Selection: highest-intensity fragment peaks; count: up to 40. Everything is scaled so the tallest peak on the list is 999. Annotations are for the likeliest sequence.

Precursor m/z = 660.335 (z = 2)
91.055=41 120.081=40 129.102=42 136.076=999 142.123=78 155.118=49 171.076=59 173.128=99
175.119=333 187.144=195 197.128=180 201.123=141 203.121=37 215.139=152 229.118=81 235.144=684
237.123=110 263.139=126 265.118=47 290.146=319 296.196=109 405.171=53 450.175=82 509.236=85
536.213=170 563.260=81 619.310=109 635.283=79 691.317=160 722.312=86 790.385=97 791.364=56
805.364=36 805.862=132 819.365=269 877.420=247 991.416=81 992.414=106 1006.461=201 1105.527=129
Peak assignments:
mz,ion
175.119,y1 +R
290.146,y2 +D
450.175,y3 +C[Carbamidomethyl]
563.260,y4 +I
691.317,y5 +Q
790.385,y6 +V
877.420,y7 +S
1006.461,y8 +E
1105.527,y9 +V
215.139,b2 +IT
197.128,b2-H2O
296.196,b3-H2O
187.144,a2
Sequence: ITVESVQIC[Carbamidomethyl]DR (near certain, 99%)
Intensity explained: 37%
Bonds covered: 9 of 10
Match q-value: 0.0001
Order not shown by the fragments: I1-T2

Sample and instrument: Cell pellets lysed in SDT buffer with bead beating and heating; FASP tryptic digestion; nanoLC on 50 cm PepMap C18 column, 260 min gradient, Q Exactive Plus Orbitrap; 13C/12C of peptides by Calis-p. For digestion, trypsin was used. Fragmentation = HCD.